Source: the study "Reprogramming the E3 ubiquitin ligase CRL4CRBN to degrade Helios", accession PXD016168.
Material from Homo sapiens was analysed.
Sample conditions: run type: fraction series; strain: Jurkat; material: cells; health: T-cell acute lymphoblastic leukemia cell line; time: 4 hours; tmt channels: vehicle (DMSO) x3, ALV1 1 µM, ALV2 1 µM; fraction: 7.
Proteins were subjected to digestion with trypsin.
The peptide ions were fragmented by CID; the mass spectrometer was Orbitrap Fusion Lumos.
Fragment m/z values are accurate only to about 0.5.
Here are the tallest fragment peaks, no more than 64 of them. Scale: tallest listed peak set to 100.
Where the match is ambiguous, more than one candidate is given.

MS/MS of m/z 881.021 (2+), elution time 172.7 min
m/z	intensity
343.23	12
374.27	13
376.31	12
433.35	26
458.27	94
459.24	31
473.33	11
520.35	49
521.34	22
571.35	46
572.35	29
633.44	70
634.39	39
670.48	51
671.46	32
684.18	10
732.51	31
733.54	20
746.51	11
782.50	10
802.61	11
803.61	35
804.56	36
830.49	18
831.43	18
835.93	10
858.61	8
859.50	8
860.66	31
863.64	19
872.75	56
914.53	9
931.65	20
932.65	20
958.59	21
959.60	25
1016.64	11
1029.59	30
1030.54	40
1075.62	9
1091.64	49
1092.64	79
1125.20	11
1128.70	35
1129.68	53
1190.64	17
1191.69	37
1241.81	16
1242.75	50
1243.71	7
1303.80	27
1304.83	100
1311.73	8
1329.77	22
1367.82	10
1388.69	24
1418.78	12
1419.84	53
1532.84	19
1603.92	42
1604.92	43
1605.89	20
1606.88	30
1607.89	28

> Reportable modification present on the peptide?
Yes. Reportable: a TMT 6/10/11-plex tag on the N-terminus, carbamidomethylation on C5 and a TMT 6/10/11-plex tag on K12.

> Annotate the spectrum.
376.31: y(1)
433.35: y(2)
520.35: y(3)
633.44: y(4)
732.51: y(5)
803.61: y(6)
931.65: y(7)
1091.64: y(8)
1190.64: y(9)
1303.80: y(10)
1418.78: y(11)
343.23: b(1)
458.27: b(2)
571.35: b(3)
670.48: b(4)
830.49: b(5)
958.59: b(6)
1029.59: b(7)
1128.70: b(8)
1241.81: b(9)
914.53: y(7)-NH3
1311.73: b(10)-NH3
1367.82: b(11)-H2O
459.24: b(2) isotope
521.34: y(3) isotope

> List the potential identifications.
[+229.1629]-IDLVC[+57.0215]QAVLSGK[+229.1629] (near certain, 99%)